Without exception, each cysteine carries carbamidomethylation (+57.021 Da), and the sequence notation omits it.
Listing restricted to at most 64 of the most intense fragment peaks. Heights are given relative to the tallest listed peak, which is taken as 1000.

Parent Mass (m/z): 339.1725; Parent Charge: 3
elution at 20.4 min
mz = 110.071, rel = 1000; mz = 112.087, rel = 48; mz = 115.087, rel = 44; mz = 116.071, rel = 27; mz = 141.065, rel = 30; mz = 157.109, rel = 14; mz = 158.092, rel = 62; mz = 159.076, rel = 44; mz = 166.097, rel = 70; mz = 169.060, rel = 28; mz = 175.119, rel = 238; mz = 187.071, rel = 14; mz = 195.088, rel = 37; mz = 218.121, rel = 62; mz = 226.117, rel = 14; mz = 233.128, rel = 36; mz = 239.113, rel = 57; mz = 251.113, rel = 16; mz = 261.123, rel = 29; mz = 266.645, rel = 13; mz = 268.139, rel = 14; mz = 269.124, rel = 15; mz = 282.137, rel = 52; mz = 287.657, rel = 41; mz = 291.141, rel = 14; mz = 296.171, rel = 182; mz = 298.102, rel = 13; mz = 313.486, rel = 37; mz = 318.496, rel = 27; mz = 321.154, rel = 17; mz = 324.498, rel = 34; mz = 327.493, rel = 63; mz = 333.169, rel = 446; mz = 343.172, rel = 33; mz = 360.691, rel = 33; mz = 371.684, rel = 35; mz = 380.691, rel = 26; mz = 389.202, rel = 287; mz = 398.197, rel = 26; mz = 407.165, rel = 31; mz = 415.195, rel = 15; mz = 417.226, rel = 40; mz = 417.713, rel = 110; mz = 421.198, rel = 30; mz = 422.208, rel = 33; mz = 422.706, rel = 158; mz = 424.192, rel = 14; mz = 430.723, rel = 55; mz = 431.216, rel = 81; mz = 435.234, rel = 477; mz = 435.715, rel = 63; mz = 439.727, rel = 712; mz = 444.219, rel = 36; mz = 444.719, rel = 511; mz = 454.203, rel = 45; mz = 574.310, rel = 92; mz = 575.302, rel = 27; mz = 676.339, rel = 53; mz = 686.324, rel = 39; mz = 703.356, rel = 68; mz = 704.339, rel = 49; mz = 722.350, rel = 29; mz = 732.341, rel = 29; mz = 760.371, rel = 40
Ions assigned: 110.071 is imm. H | 439.727 is y7++ | 435.234 is y3+ | 333.169 is p-H2O+++ | 389.202 is y6++ | 175.119 is y1+ | 296.171 is y4++ | 574.310 is y4-NH3+ | 431.216 is y7-NH3++ | 703.356 is y5-NH3+ | 218.121 is y3++ | 158.092 is y1-NH3+ | 239.113 is b2+ | 430.723 is y7-H2O++ | 282.137 is b5-H2O++ | 112.087 is imm. R-NH3 | 159.076 is int. TG | 287.657 is y4-NH3++ | 760.371 is y6-NH3+ | 417.226 is y3-H2O+ | 233.128 is int. PY-CO | 444.219 is int. TGER | 343.172 is int. GER | 360.691 is y5++ | 407.165 is b4-H2O+ | 141.065 is int. TG-H2O | 421.198 is b7++ | 261.123 is int. PY | 169.060 is int. GE-H2O | 380.691 is y6-NH3++ | 321.154 is y2-NH3+ | 187.071 is int. GE | 268.139 is a3+ | 157.109 is y1-H2O+ | 291.141 is b5++
Sequences that fit:
* HTGERPYR - high, 99%
PTMs: none
Chemical formula: C43H66N16O13
Theoretical neutral mass: 1014.4995 Da
Mass error: -3.8 ppm
Stretches of unproven order: P6-Y7

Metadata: Taxonomy: Homo sapiens. Fragmented by HCD.